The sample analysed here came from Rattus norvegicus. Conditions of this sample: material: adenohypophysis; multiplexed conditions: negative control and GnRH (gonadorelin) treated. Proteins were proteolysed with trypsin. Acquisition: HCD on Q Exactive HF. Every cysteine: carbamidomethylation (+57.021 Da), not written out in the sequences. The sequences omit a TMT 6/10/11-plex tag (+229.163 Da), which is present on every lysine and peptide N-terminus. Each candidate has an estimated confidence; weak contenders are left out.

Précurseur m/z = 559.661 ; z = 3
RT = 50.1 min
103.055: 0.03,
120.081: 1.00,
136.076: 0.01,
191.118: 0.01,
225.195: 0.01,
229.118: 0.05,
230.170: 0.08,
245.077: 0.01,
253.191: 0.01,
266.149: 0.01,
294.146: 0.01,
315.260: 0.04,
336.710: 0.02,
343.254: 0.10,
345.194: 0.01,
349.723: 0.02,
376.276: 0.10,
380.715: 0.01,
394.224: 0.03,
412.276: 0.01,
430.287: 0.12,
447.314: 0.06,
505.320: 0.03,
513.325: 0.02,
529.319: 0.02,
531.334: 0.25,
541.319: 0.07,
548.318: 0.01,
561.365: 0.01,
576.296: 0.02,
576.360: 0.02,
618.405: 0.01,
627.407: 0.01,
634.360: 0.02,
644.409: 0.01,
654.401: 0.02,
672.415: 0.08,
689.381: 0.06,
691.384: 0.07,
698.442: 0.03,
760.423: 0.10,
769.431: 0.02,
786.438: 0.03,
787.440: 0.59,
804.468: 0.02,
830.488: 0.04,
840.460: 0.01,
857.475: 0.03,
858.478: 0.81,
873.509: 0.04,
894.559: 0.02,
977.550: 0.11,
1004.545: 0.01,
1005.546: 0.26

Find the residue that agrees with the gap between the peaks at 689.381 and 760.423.
The spacing comes out at 71.042. That corresponds to alanine (A), residue mass 71.037.

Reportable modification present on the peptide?
No reportable modification.

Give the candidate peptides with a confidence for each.
#1 CSVLALLDEAK	99%

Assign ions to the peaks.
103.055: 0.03 [?],
120.081: 1.00 [?],
136.076: 0.01 [?],
191.118: 0.01 [?],
225.195: 0.01 [?],
229.118: 0.05 [?],
230.170: 0.08 [tag ion],
245.077: 0.01 [?],
253.191: 0.01 [?],
266.149: 0.01 [?],
294.146: 0.01 [?],
315.260: 0.04 [?],
336.710: 0.02 [?],
343.254: 0.10 [?],
345.194: 0.01 [?],
349.723: 0.02 [?],
376.276: 0.10 [y1],
380.715: 0.01 [?],
394.224: 0.03 [y5-NH3++],
412.276: 0.01 [?],
430.287: 0.12 [y2-NH3],
447.314: 0.06 [y2],
505.320: 0.03 [?],
513.325: 0.02 [?],
529.319: 0.02 [?],
531.334: 0.25 [?],
541.319: 0.07 [?],
548.318: 0.01 [?],
561.365: 0.01 [?],
576.296: 0.02 [?],
576.360: 0.02 [y3],
618.405: 0.01 [?],
627.407: 0.01 [?],
634.360: 0.02 [?],
644.409: 0.01 [?],
654.401: 0.02 [?],
672.415: 0.08 [?],
689.381: 0.06 [b4],
691.384: 0.07 [y4],
698.442: 0.03 [?],
760.423: 0.10 [b5],
769.431: 0.02 [?],
786.438: 0.03 [?],
787.440: 0.59 [y5-NH3],
804.468: 0.02 [y5],
830.488: 0.04 [?],
840.460: 0.01 [?],
857.475: 0.03 [?],
858.478: 0.81 [?],
873.509: 0.04 [b6],
894.559: 0.02 [?],
977.550: 0.11 [?],
1004.545: 0.01 [?],
1005.546: 0.26 [?]

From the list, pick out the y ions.
y1, y2, y3, y4 and y5.